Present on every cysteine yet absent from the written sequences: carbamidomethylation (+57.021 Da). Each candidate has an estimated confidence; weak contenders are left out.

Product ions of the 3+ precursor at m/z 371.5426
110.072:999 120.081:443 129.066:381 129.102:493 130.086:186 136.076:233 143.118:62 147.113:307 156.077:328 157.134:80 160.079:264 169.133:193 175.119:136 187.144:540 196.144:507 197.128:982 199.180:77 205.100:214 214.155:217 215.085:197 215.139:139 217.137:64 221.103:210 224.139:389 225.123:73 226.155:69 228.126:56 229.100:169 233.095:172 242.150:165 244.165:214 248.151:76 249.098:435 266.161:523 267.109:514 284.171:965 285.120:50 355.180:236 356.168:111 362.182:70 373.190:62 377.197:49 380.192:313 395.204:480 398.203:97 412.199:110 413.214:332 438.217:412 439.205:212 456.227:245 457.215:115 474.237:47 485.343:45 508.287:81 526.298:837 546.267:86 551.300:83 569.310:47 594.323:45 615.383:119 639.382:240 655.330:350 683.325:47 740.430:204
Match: QIMTIIEHK, probability 0.99
PTMs: none
Molecular formula: C49H85N13O14S
Calculated mass: 1111.6060 Da
Precursor error: +0.0 ppm
Explained intensity: 47%
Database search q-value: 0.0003
Matched peaks: immonium H = 110.072; y2 = 284.171; y4 = 526.298; y2-H2O = 266.161; y1-H2O = 129.102; y3-H2O = 395.204; b2-H2O = 224.139; y3 = 413.214; internal-IEH = 380.192; y1 = 147.113; b4-H2O = 456.227; y5 = 639.382; b3-H2O = 355.180; a2 = 214.155; y6 = 740.430; y1-NH3 = 130.086; b2 = 242.150; b4-NH3 = 457.215; y4-H2O = 508.287; b2-NH3 = 225.123; internal-IEH-H2O = 362.182; b3 = 373.190; b4 = 474.237; b5-H2O = 569.310

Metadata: The study covers Spodoptera frugiperda and Trichoplusia ni. Recorded for this sample: strain: Sf21; material: cells; extract: tryptic peptides, high pH reversed-phase prefractionated; method: MaxQuant Andromeda peak list, HCD FTMS. Cleaved with trypsin. Multiply charged fragments may be listed at their singly charged m/z, since the data were charge-deconvoluted.